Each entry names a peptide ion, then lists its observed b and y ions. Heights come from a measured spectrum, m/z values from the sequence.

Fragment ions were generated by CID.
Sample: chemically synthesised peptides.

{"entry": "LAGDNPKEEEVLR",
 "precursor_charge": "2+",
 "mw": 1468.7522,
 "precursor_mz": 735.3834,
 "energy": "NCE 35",
 "mass": [557.299, 1113.590, 678.841, 643.323, 614.812, 774.399, 357.177, 645.357, 516.314, 288.203, 387.271, 696.367, 825.410, 1295.648, 500.277, 1083.495, 1182.564, 1285.638],
 "int": [100, 13, 10, 9, 5, 5, 4, 4, 3, 2, 2, 2, 2, 2, 1, 1, 1, 1],
 "annotation": ["y9(2+)", "y9", "y12(2+)", "y11(2+)", "y10(2+)", "y6", "b4", "y5", "y4", "y2", "y3", "b7", "b8", "b12", "y8(2+)", "b10", "b11", "y11"]}

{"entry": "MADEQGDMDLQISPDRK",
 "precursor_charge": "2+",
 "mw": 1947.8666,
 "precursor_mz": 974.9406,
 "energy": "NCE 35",
 "mass": [956.552, 602.326, 1202.620, 816.388, 747.261, 843.468, 1374.668, 515.294, 715.410, 873.902, 1347.556, 1071.579, 993.329, 1106.413, 751.867, 303.214, 1234.471, 1317.647, 909.420, 1434.588, 1646.667, 901.888, 575.213, 878.302, 1502.727, 601.814, 447.154, 659.327, 318.112, 687.838, 632.234, 1746.796],
 "int": [100, 63, 57, 31, 30, 30, 27, 26, 26, 25, 25, 19, 18, 16, 13, 12, 10, 10, 9, 9, 9, 7, 6, 6, 6, 5, 4, 4, 3, 3, 2, 2],
 "annotation": ["y8", "y5", "y10", "y14(2+)", "b7", "y7", "y12", "y4", "y6", "y15(2+)", "b12", "y9", "b9", "b10", "y13(2+)", "y2", "b11", "y11", "y16(2+)", "b13", "b15", "b16(2+)", "b5", "b8", "y13", "y10(2+)", "b4", "y11(2+)", "b3", "y12(2+)", "b6", "y15"]}

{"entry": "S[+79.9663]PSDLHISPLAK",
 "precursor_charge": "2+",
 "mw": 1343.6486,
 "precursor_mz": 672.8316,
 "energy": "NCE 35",
 "mass": [515.319, 497.290, 628.403, 993.573, 428.287, 765.462, 589.332, 830.344, 383.235, 878.546, 439.777, 507.718, 917.376, 599.779, 467.117, 580.201, 1198.550, 717.260, 540.806, 331.234, 359.134, 1127.513, 415.676, 218.150, 564.260, 352.090, 459.192, 1014.429, 1080.605],
 "int": [100, 89, 68, 55, 45, 43, 35, 34, 33, 29, 23, 19, 19, 18, 17, 17, 17, 13, 10, 9, 9, 9, 7, 6, 6, 5, 5, 4, 3],
 "annotation": ["y5", "y9(2+)", "y6", "y9", "y4", "y7", "y11(2+)", "b7", "y7(2+)", "y8", "y8(2+)", "b9(2+)", "b8", "b11(2+)", "b4", "b5", "b11", "b6", "y10(2+)", "y3", "b6(2+)", "b10", "b7(2+)", "y2", "b10(2+)", "b3", "b8(2+)", "b9", "y10"]}

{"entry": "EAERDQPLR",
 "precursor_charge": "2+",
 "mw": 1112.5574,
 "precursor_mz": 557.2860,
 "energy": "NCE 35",
 "mass": [601.258, 513.314, 492.765, 392.725, 385.256, 939.453, 175.119, 729.316, 628.341, 457.246, 486.231, 288.203, 413.688, 365.162],
 "int": [100, 96, 44, 43, 27, 23, 18, 15, 13, 7, 7, 2, 2, 1],
 "annotation": ["b5", "y4", "y8(2+)", "y6(2+)", "y3", "b8", "y1", "b6", "y5", "y7(2+)", "b4", "y2", "b7(2+)", "b6(2+)"]}

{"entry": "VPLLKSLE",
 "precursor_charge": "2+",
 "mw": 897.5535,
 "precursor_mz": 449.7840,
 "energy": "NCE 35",
 "mass": [400.250, 702.440, 589.356, 799.492, 197.128, 476.271, 351.723, 751.508, 148.060, 310.213, 423.297, 261.145, 376.257],
 "int": [100, 16, 7, 6, 4, 4, 3, 3, 2, 2, 2, 1, 1],
 "annotation": ["y7(2+)", "y6", "y5", "y7", "b2", "y4", "y6(2+)", "b7", "y1", "b3", "b4", "y2", "b7(2+)"]}

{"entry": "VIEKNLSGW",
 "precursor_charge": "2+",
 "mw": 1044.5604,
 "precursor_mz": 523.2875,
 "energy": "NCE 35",
 "mass": [833.415, 213.160, 784.456, 697.424, 841.478, 262.119, 205.097, 704.373, 349.151, 473.753, 342.202, 421.243, 576.278, 946.499, 462.235, 470.297, 417.211, 584.340],
 "int": [100, 25, 21, 16, 16, 15, 14, 14, 10, 9, 5, 5, 3, 3, 2, 2, 1, 1],
 "annotation": ["y7", "b2", "b7", "b6", "b8", "y2", "y1", "y6", "y3", "y8(2+)", "b3", "b8(2+)", "y5", "y8", "y4", "b4", "y7(2+)", "b5"]}

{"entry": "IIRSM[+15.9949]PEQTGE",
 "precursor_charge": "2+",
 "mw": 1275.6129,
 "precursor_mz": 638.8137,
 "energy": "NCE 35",
 "mass": [617.344, 660.284, 536.776, 971.498, 565.287, 582.272, 843.439, 1050.452, 306.130, 486.253, 525.730, 1072.546, 434.188, 563.231, 894.351, 383.277, 227.175, 807.319, 357.702, 205.082, 714.397, 422.223, 1129.567],
 "int": [100, 49, 36, 29, 22, 17, 15, 11, 10, 9, 9, 9, 6, 6, 6, 5, 4, 4, 3, 2, 2, 1, 1],
 "annotation": ["b5", "y6", "b9(2+)", "b8", "b10(2+)", "y10(2+)", "b7", "y9", "y3", "b8(2+)", "y9(2+)", "b9", "y4", "y5", "y8", "b3", "b2", "y7", "b6(2+)", "y2", "b6", "b7(2+)", "b10"]}

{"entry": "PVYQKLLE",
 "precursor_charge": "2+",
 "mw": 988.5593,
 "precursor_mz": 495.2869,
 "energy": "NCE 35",
 "mass": [793.445, 197.128, 421.760, 842.513, 729.429, 630.382, 616.345, 892.514, 261.145, 360.192, 365.218, 502.324, 148.060, 446.761, 488.250, 374.229, 397.226],
 "int": [100, 21, 20, 19, 14, 12, 11, 10, 8, 6, 6, 5, 4, 4, 3, 2, 2],
 "annotation": ["y6", "b2", "b7(2+)", "b7", "b6", "y5", "b5", "y7", "y2", "b3", "b6(2+)", "y4", "y1", "y7(2+)", "b4", "y3", "y6(2+)"]}

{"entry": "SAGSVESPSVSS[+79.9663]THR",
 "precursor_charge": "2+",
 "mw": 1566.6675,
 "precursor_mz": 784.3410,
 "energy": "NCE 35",
 "mass": [950.409, 1037.441, 766.324, 853.356, 705.306, 667.256, 618.273, 1166.484, 901.426, 531.241, 402.198, 676.796, 580.224, 697.285, 413.226, 715.326, 583.746, 740.825, 1265.552, 303.130, 633.280, 1393.563, 519.224, 802.358, 988.458, 312.178, 427.182, 475.708, 1256.504],
 "int": [100, 65, 59, 36, 25, 24, 19, 19, 18, 15, 14, 11, 10, 10, 7, 7, 6, 6, 6, 5, 5, 5, 3, 3, 3, 2, 2, 2, 1],
 "annotation": ["y8", "y9", "y6", "y7", "y13(2+)", "y5", "b7", "y10", "b10", "b6", "b5", "y12(2+)", "y4", "b14(2+)", "y3", "b8", "y10(2+)", "y14(2+)", "y11", "b4", "y11(2+)", "b14", "y9(2+)", "b9", "b11", "y2", "y7(2+)", "y8(2+)", "b13"]}